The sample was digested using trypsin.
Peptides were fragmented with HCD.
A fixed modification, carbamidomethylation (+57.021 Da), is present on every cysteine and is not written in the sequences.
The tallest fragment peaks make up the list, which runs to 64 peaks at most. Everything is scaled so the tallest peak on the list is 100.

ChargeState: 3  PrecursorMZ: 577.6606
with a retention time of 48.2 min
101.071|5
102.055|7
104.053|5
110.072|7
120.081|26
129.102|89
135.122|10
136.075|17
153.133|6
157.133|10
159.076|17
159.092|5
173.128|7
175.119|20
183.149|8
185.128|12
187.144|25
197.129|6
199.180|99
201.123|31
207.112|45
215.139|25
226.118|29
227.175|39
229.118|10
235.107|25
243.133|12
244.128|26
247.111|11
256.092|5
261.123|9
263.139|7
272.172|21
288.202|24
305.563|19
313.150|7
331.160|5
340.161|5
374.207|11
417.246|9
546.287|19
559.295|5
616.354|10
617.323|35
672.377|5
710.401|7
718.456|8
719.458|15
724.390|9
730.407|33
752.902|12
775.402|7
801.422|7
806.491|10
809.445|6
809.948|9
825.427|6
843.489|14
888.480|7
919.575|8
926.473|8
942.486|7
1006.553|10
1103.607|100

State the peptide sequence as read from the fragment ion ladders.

The precursor is at m/z 577.6606, its charge is 3+, and its neutral mass is 1729.960 Da.

y-ion ladder, read starting at the C-terminus, from H2O plus a proton (19.018):
y1 175.119: +156.101 = R
y2 288.202: +113.083 = L/I
y3 417.246: +129.044 = E
y4 546.287: +129.041 = E
y5 617.323: +71.036 = A
y6 730.407: +113.084 = L/I
y7 843.489: +113.082 = L/I
y8 1006.553: +163.064 = Y
y9 1103.607: +97.054 = P
Last y ion to whole peptide (MH+): 627.36 = a stretch that the mass alone does not identify

b series read N-terminus first; origin at a proton (1.007):
b2 227.175: +226.168 = tentatively L/I + L/I
b ion 888.480: +661.305 = a stretch that the mass alone does not identify

Between the cleavages of b 227.175 and y 1103.607, by the precursor mass: 401.19 = a stretch that the mass alone does not identify

The steps fix {226.168}{401.19}PYLLAEELR, where a mass stands for residues that they leave open. Mass does not tell L from I, so L stands for either.

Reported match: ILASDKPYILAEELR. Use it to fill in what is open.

- IL: calculated 226.168, observed 226.168
- ASDK: calculated 401.191, observed 401.19
Its calculated mass is 1729.961 Da, and the precursor gives 1729.960.

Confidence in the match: 0.99
Annotated peaks: 102.06 imm(E); 136.08 imm(Y); 157.13 int. LA-CO; 159.08 int. AS; 175.12 y1; 185.13 int. LA; 199.18 a2; 215.14 int. EL-CO; 227.18 b2; 243.13 int. EL; 244.13 int. DK; 261.12 int. PY; 288.20 y2; 313.15 int. SDK-H2O; 331.16 int. SDK; 374.21 int. PYI; 417.25 y3; 546.29 y4; 616.35 y10 2+; 617.32 y5; 730.41 y6; 752.90 y13 2+; 809.45 y14 2+; 809.95 y14 2+ isotope; 843.49 y7; 888.48 b8; 1006.55 y8; 1103.61 y9